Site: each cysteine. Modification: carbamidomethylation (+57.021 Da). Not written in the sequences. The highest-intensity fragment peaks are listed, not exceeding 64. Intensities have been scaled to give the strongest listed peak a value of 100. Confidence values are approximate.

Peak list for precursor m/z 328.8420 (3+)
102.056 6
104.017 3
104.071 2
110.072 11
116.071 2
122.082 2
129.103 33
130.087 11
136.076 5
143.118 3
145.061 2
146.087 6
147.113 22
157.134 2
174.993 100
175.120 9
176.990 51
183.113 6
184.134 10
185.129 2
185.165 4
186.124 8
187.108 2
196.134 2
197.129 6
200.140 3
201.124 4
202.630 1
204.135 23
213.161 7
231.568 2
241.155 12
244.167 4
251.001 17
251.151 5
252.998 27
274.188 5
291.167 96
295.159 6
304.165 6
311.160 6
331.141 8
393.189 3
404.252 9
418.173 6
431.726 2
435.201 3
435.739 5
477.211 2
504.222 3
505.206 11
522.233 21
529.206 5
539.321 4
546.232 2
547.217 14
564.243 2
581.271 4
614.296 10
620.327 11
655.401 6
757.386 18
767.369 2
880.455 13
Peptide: NLHSEISGK
Conf.: confident
Monoisotopic mass: 983.5036 Da
Precursor mass error: +0.6 ppm
Intensity explained: 40%
Source protein: Desmoplakin (Dsp, E9Q557)
Location: 944-952
Peak assignments: imm E (102.056), imm H (110.072), y1-H2O (129.103), y1-NH3 (130.087), y3++ (146.087), y1 (147.113), y2-H2O (186.124), y2-NH3 (187.108), a2 (200.140), y4++ (202.630), y2 (204.135), y3 (291.167), y4 (404.252), b4-NH3 (435.201), y8++ (435.739), b5-NH3 (564.243), b5 (581.271), y6 (620.327), y7 (757.386)

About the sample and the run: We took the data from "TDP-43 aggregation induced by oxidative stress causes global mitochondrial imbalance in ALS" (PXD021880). The sample analysed here came from Mus musculus. Protease used: trypsin. Instrument = Q Exactive HF. Note that fragments of known charge are reported as if singly charged.